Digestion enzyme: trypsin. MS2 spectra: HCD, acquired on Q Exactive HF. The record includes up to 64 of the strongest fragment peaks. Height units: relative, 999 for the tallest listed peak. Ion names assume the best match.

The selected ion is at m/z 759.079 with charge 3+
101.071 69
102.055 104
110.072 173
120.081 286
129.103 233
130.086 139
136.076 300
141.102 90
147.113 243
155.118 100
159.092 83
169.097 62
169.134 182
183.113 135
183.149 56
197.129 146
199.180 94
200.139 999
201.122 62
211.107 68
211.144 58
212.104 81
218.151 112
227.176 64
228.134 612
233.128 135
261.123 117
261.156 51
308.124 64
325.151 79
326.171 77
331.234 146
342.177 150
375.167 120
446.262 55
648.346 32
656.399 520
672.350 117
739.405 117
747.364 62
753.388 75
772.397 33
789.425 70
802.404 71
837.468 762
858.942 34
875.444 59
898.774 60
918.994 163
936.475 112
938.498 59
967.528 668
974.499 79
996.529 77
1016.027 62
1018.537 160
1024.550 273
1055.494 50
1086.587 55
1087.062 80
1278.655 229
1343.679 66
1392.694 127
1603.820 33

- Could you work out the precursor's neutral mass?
  2274.215 Da. Working: subtract the proton mass 1.00728 from the m/z, then multiply by 3.

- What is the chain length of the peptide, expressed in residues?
  A total of 20 residues.

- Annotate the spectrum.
  a2 (200.139), y15(2+) (837.468), y17(2+) (967.528), b2 (228.134), y6 (656.399), imm(Y) (136.076), y18(2+) (1024.550), y1 (147.113), y1-18 (129.103), PV-28 internal (169.134), y16(2+) (918.994), b3 (342.177), y3 (331.234), PV internal (197.129), y1-17 (130.086), PY-28 internal (233.128), NPY internal (375.167), PY internal (261.123), y13(2+) (739.405), y2 (218.151), NP internal (212.104), b3-17 (325.151), DLP internal (326.171), y9 (996.529), imm(Q) (101.071), b2-17 (211.107), y2-17 (201.122), y18-17(2+) (1016.027), LP internal (211.144), LP-28 internal (183.149), y4 (446.262), b15(2+) (858.942)

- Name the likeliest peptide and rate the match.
  NINPYPVPRDLPQDPLDLAK [very strong, 99%]

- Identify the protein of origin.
  Evolutionarily conserved signaling intermediate in Toll pathway, mitochondrial (Ecsit, Q9QZH6), residues 209 to 228.

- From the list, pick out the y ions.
  y1, y2, y3, y4, y6, y9, y13, y15, y16, y17 and y18.

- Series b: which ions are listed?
  b2, b3 and b15.

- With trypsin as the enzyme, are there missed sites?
  1 found, after R9.